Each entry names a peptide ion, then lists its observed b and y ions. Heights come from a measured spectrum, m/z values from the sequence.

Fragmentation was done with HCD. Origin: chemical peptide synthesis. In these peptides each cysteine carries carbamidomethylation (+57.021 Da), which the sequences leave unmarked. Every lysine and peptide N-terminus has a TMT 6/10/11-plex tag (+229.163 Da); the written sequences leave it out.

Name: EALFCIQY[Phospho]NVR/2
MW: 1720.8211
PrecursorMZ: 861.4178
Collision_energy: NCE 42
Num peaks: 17
175.119 789 y(1)
274.187 190 y(2)
359.213 999 b(1)
388.230 220 y(3)
430.250 899 b(2)
543.334 729 b(3)
631.260 70 y(4)
690.402 450 b(4)
850.433 380 b(5)
872.403 40 y(6)
963.517 100 b(6)
1032.433 50 y(7)
1091.576 50 b(7)
1179.502 50 y(8)
1292.586 30 y(9)
1363.623 40 y(10)
1547.717 30 b(10)

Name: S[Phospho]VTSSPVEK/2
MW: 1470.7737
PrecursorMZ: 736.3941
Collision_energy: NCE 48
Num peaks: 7
376.276 999 y(1)
397.169 230 b(1)
505.318 649 y(2)
701.440 599 y(4)
788.472 160 y(5)
875.504 100 y(6)
976.551 60 y(7)

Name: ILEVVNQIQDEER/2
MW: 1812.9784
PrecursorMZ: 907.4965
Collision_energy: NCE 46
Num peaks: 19
175.119 659 y(1)
304.162 420 y(2)
343.254 779 b(1)
433.204 380 y(3)
456.338 400 b(2)
548.231 70 y(4)
585.381 999 b(3)
676.290 40 y(5)
684.449 430 b(4)
783.518 150 b(5)
789.374 40 y(6)
897.561 70 b(6)
917.432 20 y(7)
1025.619 20 b(7)
1031.475 30 y(8)
1130.544 20 y(9)
1229.612 30 y(10)
1358.655 20 y(11)
1471.739 20 y(12)

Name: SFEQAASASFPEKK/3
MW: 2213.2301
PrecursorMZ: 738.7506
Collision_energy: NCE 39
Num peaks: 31
317.202 350 b(1)
367.270 290 y(2)^2
376.276 420 y(1)
431.792 20 y(3)^2
464.271 260 b(2)
480.318 999 y(4)^2
553.852 320 y(5)^2
593.313 599 b(3)
597.368 180 y(6)^2
632.887 140 y(7)^2
676.403 210 y(8)^2
711.922 140 y(9)^2
721.372 669 b(4)
733.534 170 y(2)
747.440 150 y(10)^2
792.409 480 b(5)
811.469 100 y(11)^2
862.576 80 y(3)
863.446 370 b(6)
875.991 60 y(12)^2
919.988 70 b(13)^2
950.478 210 b(7)
959.629 849 y(4)
1021.515 220 b(8)
1106.697 120 y(5)
1108.547 190 b(9)
1193.729 130 y(6)
1255.616 70 b(10)
1264.767 70 y(7)
1351.799 70 y(8)
1422.836 50 y(9)